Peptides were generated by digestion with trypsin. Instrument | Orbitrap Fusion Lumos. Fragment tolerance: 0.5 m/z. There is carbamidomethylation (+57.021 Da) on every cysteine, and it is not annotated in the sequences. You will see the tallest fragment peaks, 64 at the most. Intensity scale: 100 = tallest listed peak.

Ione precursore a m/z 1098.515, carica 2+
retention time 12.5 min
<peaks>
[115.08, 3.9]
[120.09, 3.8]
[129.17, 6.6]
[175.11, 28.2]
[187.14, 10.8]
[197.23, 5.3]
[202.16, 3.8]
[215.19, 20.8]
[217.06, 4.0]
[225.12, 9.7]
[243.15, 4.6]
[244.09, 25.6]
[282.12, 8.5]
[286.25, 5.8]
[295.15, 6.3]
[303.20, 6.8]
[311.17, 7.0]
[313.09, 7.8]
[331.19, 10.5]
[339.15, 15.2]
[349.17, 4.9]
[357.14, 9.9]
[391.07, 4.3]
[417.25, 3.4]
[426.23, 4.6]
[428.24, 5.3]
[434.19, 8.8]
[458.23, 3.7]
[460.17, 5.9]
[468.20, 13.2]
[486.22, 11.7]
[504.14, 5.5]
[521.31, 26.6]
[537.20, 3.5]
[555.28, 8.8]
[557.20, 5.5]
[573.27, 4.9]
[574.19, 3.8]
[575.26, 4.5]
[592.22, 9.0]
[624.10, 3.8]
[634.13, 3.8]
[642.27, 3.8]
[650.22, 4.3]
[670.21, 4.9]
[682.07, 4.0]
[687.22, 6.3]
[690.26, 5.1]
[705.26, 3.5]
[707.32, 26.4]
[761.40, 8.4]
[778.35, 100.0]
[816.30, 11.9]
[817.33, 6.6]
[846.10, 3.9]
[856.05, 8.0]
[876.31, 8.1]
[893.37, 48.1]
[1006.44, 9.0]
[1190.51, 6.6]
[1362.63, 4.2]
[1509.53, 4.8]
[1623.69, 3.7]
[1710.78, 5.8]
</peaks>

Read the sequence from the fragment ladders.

At charge 2+, a precursor m/z of 1098.515 gives a neutral mass of 2195.015 Da.

y ladder, read from the C-terminal end, beginning with water plus a proton (19.018):
y1 175.11: +156.09 = R
y2 303.20: +128.09 = K/Q
y3 434.19: +130.99 = M
y4 521.31: +87.12 = S
y5 650.22: +128.91 = E
y6 707.32: +57.10 = G
y7 778.35: +71.03 = A
y8 893.37: +115.02 = D
y9 1006.44: +113.07 = L/I
y ion 1362.63: +356.19 = an unresolved gap
y ion 1623.69: +261.06 = possibly C(+57.02) + T, or F + N, or M(+15.99) + N
y ion 1710.78: +87.09 = S
Gap between the last y ion and the whole peptide (MH+): 485.24 = an unresolved gap

Starting from a proton (1.007), the b series reads from the N-terminus:
b2 243.15: +242.14 = possibly E + L/I, or K/Q + N
b ion 357.14: +113.99 = tentatively N, or G + G
b ion 486.22: +129.08 = E
b ion 573.27: +87.05 = S
b ion 687.22: +113.95 = N

Between the cleavages of b 687.22 and y 1362.63, by the precursor mass: 147.18 = F

Reading, N- to C-terminus: <gap 242.14><gap 113.99>ESNF<gap 356.19>LDAGESM(K/Q)R (unresolved stretches are given as masses). Each L may be isoleucine.

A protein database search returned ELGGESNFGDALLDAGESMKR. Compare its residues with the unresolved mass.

242.14 = EL (calculated 242.127)
113.99 = GG (calculated 114.043)
356.19 = GDAL (calculated 356.170)
Its calculated mass is 2195.016 Da, and the precursor gives 2195.015.

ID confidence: firm
Peak labels: Imm-F at 120.09 | y1 at 175.11 | a2 at 215.19 | b2-H2O at 225.12 | b2 at 243.15 | b3-H2O at 282.12 | y2-NH3 at 286.25 | y2 at 303.20 | b4-H2O at 339.15 | b4 at 357.14 | y3-NH3 at 417.25 | y3 at 434.19 | a5 at 458.23 | b5-H2O at 468.20 | b5 at 486.22 | y4-NH3 at 504.14 | y4 at 521.31 | b6-H2O at 555.28 | b6 at 573.27 | y5 at 650.22 | b7-NH3 at 670.21 | b7 at 687.22 | y6-NH3 at 690.26 | y6 at 707.32 | y7-NH3 at 761.40 | y7 at 778.35 | b8-H2O at 816.30 | y16++ at 856.05 | y8-NH3 at 876.31 | y8 at 893.37 | y9 at 1006.44 | y13 at 1362.63 | y15 at 1623.69 | y16 at 1710.78